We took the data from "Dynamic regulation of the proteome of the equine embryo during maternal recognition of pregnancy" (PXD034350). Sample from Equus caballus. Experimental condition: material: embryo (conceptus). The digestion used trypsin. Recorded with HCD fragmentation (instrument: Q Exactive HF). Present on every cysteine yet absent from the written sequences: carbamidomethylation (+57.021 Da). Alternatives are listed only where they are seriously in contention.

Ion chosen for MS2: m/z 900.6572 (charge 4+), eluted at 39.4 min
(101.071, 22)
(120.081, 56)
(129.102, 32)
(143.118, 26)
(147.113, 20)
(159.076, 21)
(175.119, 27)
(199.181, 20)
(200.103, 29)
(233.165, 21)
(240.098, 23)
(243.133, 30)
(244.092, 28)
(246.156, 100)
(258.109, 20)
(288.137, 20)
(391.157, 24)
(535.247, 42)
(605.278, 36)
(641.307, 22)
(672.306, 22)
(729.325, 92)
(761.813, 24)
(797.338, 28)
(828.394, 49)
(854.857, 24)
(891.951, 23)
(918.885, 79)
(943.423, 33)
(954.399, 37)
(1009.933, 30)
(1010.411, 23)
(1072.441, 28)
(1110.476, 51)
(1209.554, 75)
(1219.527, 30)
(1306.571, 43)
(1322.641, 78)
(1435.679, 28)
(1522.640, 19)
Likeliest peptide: FLNEHPGGEEVLLEQAGADASESFEDVGHSSDAR
How sure: high
Molecular formula: C152H227N43O59
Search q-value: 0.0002
From protein: Cytochrome b5 (CYB5B, F7CC72)
Species: Equus caballus
Observed mass: 3598.600 Da
Stretches of unproven order: F1-H5, P6-E10, L13-Q15, G17-A18, S21-E22, F24-E25, S30-D32
Fragment ions: y1+ +R 175.119, y2+ +A 246.156, y5+ +SSD 535.247, y6+ +H 672.306, y7+ +G 729.325, y8+ +V 828.394, y9+ +D 943.423, y11+ +FE 1219.527, y12+ +S 1306.571, y14+ +SE 1522.640, y14++ 761.813, y15++ +A 797.338, y16++ +D 854.857, y18++ +GA 918.885, y19++ +A 954.399, b5+ 641.307, b10+ 1110.476, b11+ +V 1209.554, b11++ 605.278, b12+ +L 1322.641, y20-NH3++ 1009.933, a2+ 233.165, int. AS 159.076, int. QA 200.103, int. EQ-H2O 240.098, int. LE 243.133, int. NE 244.092, int. EQ 258.109, Imm-Q 101.071, Imm-F 120.081